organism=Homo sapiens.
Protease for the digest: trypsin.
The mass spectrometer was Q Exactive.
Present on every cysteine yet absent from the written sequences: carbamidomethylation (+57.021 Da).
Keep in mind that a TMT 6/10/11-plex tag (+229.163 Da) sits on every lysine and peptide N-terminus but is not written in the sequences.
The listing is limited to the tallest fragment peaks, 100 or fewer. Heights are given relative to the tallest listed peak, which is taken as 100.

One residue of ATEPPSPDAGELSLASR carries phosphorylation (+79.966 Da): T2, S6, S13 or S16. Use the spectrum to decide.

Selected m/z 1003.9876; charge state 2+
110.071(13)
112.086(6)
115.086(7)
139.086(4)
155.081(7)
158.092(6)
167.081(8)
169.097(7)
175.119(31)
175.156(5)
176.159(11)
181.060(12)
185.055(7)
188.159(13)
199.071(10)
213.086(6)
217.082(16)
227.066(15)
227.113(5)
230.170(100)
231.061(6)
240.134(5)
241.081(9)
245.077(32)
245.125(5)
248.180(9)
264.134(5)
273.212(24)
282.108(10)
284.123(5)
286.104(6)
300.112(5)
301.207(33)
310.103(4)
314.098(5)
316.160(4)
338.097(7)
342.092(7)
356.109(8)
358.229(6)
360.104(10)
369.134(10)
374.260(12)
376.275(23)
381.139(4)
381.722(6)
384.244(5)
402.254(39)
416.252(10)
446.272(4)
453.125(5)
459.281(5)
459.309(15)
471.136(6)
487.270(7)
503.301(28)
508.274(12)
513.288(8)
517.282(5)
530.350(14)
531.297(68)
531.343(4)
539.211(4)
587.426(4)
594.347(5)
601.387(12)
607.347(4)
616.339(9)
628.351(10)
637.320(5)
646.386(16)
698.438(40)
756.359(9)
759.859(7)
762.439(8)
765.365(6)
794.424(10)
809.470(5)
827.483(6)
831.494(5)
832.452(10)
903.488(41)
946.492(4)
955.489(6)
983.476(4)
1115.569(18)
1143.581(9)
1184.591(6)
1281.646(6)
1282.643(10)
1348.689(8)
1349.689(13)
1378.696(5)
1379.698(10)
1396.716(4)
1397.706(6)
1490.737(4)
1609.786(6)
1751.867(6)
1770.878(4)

Placement on S6 fits b2 at 402.254, b3 at 531.297 and b4 at 628.351; placement on T2 does not. y6 at 646.386, y9 at 903.488 and y11 at 1115.569 will fit S6 but will not fit S13. Take y6 at 646.386, y9 at 903.488 and y11 at 1115.569: this evidence fits S6 and not S16. It sits on S6: ATEPPS(ph)PDAGELSLASR.

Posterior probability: 99%
Fragment ions: {"y1": 175.12, "y4": 446.27, "y6": 646.39, "y8": 832.45, "y9": 903.49, "y11": 1115.57, "b1": 301.21, "b2": 402.25, "b3": 531.30, "b4": 628.35, "y1-17": 158.09, "y2-17": 245.13, "y3-17": 316.16, "y12-98": 1184.59, "y13-98": 1281.65, "y14-98": 1378.70, "b2-18": 384.24, "b3-18": 513.29, "b6-98": 794.42, "a1": 273.21, "a2": 374.26, "a3": 503.30, "int. PDA": 284.12, "Imm-R-17": 112.09, "tag ion": 230.17}